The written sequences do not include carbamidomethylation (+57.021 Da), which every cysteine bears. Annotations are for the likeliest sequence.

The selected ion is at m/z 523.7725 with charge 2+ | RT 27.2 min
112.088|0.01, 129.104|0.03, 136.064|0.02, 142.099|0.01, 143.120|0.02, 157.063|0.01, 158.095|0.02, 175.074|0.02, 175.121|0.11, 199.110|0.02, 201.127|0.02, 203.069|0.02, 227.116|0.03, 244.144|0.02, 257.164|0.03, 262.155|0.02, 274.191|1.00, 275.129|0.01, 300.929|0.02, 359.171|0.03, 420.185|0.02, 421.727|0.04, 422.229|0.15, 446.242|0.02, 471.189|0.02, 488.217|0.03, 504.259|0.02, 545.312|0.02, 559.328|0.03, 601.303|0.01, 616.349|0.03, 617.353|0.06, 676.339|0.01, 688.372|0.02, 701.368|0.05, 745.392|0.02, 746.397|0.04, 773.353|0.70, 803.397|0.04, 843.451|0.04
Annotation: 274.19 -> y2+; 773.35 -> b7+; 175.12 -> y1+; 803.40 -> y7+; 257.16 -> y2-NH3+; 488.22 -> b4+; 359.17 -> b3+; 559.33 -> y5+; 227.12 -> b2-NH3+; 158.10 -> y1-NH3+; 471.19 -> b4-NH3+; 688.37 -> y6+; 244.14 -> b2+; 446.24 -> y4+; 112.09 -> immonium R-NH3; 601.30 -> b5+
Plausible peptides:
1. SRDEIGDVR [0.99]
Mods: none
Calculated monoisotopic mass: 1045.5152 Da
Bond coverage: 6 of 8
Neutral mass: 1045.530 Da

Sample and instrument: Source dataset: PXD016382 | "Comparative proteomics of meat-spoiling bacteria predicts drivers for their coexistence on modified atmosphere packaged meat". Conditions of this sample: material: bacterial cells; medium: meat simulation medium; time: exponential growth phase. Proteolytic enzyme: trypsin. Spectra were acquired by HCD fragmentation; the instrument was Q Exactive HF-X.